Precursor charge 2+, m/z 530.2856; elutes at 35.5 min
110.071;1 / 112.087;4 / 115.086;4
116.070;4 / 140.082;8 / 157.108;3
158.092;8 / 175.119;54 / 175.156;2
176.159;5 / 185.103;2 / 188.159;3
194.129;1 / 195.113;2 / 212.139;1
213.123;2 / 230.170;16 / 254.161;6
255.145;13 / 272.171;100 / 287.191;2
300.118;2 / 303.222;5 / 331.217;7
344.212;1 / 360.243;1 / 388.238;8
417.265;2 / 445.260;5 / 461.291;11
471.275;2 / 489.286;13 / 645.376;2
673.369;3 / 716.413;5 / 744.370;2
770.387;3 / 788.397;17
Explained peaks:
175.12  y1
272.17  y2
331.22  b1
388.24  b2
489.29  b3
673.37  b5
788.40  b6
157.11  y1-H2O
158.09  y1-NH3
254.16  y2-H2O
255.15  y2-NH3
471.28  b3-H2O
770.39  b6-H2O
303.22  a1
360.24  a2
461.29  a3
645.38  a5
300.12  PSD internal
112.09  imm. R-NH3
230.17  whole tag
Proposed sequence: [+229.1629]-TGTPSDPR (99%)
Modified residues: a TMT 6/10/11-plex tag on the N-terminus; Molecular formula: C41[13C]4H75N12[15N]O16; Calculated monoisotopic mass: 1058.5559 Da; Error: +0.7 ppm; Bonds covered: 6 of 7; From protein: Catenin delta-1 (CTNND1, O60716); Organism: Homo sapiens

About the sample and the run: Organism of origin: Homo sapiens. Experimental condition: strain: KKU-213; material: biliary tract cancer cells; extract: whole proteome. Cleaved with trypsin. Acquisition instrument: Q Exactive.